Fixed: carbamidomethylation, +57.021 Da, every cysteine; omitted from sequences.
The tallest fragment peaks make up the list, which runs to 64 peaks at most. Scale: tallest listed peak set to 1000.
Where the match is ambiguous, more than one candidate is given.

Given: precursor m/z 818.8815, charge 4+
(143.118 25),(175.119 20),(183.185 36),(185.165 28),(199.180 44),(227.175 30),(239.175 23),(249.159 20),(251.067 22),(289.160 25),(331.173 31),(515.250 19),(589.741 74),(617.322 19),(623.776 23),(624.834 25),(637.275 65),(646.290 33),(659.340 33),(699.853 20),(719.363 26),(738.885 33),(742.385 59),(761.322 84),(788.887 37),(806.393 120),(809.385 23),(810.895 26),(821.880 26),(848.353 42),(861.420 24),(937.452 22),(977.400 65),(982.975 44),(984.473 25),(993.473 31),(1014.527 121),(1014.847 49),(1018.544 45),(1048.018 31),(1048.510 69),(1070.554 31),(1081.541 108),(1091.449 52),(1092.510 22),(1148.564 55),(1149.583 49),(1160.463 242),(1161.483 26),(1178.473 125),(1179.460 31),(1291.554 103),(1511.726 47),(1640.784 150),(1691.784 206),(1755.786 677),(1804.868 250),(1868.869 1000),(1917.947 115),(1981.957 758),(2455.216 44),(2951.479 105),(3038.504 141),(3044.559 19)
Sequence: SSRPSMDSEGGSLLLDEDSEVFKM[Oxidation]LQENR, probability 0.99
Calculated monoisotopic mass: 3271.4973 Da
Share of listed intensity explained: 79%
Cleavages seen: 18 of 28
Taxon: Homo sapiens
Observed mass: 3271.497 Da
Residues the ladder does not order: S1-R3, P4-S5, D18-V21, F22-K23, L25-E27
Peaks accounted for:
| m/z | ion |
|---|---|
| 175.119 | y1 |
| 289.160 | y2 |
| 659.340 | y5 |
| 806.393 | y6 |
| 1081.541 | y8 |
| 1511.726 | y12 |
| 1640.784 | y13 |
| 1755.786 | y14 |
| 1868.869 | y15 |
| 1981.957 | y16 |
| 1048.018 | y17²⁺ |
| 1148.564 | y20²⁺ |
| 331.173 | b3 |
| 515.250 | b5 |
| 646.290 | b6 |
| 761.322 | b7 |
| 848.353 | b8 |
| 977.400 | b9 |
| 1091.449 | b11 |
| 1178.473 | b12 |
| 589.741 | b12²⁺ |
| 1291.554 | b13 |
| 742.385 | y6-CH4SO |
| 1691.784 | y14-CH4SO |
| 1804.868 | y15-CH4SO |
| 1917.947 | y16-CH4SO |
| 982.975 | y16-NH3²⁺ |
| 1160.463 | b12-H2O |
| 637.275 | b13-H2O²⁺ |
| 199.180 | internal-LL-CO |
| 227.175 | internal-LL |

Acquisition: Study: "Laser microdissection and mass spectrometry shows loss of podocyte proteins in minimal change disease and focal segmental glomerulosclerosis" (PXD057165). The biological material was derived from Homo sapiens. The enzyme used for digestion was trypsin. Instrument of acquisition: Q Exactive.